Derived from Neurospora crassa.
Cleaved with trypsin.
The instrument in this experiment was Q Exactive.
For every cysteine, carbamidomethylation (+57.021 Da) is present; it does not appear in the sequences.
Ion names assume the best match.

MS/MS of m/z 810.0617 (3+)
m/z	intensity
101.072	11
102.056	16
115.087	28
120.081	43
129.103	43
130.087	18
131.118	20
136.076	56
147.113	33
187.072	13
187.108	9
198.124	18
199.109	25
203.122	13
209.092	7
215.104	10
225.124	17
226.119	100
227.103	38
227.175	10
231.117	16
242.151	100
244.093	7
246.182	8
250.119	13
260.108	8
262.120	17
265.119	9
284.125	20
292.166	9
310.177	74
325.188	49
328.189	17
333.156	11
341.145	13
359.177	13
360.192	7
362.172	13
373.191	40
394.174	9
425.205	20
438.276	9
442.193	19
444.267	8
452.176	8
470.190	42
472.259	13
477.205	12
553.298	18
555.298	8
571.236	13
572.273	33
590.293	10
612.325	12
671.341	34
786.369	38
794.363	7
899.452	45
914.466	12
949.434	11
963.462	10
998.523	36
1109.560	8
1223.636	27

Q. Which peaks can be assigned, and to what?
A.
147.113 y1
310.177 y2
425.205 y3
572.273 y4
671.341 y5
786.369 y6
899.452 y7
998.523 y8
1223.636 y10
612.325 y10^2
242.151 b2
373.191 b3
472.259 b4
129.103 y1-H2O
130.087 y1-NH3
292.166 y2-H2O
1109.560 y9-NH3
225.124 b2-NH3
444.267 a4
187.072 int(EG)
187.108 int(DV-CO)
198.124 int(PQ-CO)
199.109 int(TP)
203.122 int(MV-CO)
209.092 int(PE-H2O)
215.104 int(DV)
226.119 int(PQ)
227.103 int(PE)
231.117 int(MV)
244.093 int(EGG)
260.108 int(QM)
265.119 int(YT)
284.125 int(PEG)
325.188 int(PQV)
328.189 int(VID)
341.145 int(PEGG)
359.177 int(QMV)
362.172 int(YTP)
470.190 int(PEGGE)
553.298 int(PQVID)
101.072 immonium Q
102.056 immonium E
120.081 immonium F
136.076 immonium Y

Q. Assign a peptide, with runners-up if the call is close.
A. LQMVYTPEGGEPQVIDVFDYK
Certainty: 99%
Not ruled out: none close

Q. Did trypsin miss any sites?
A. The peptide contains none.

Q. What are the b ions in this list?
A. b2, b3 and b4.

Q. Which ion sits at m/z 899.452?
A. The peak at m/z 899.452 belongs to y7, i.e. the last 7 residues (IDVFDYK), charge 1+.

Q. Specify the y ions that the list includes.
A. y1, y2, y3, y4, y5, y6, y7, y8 and y10.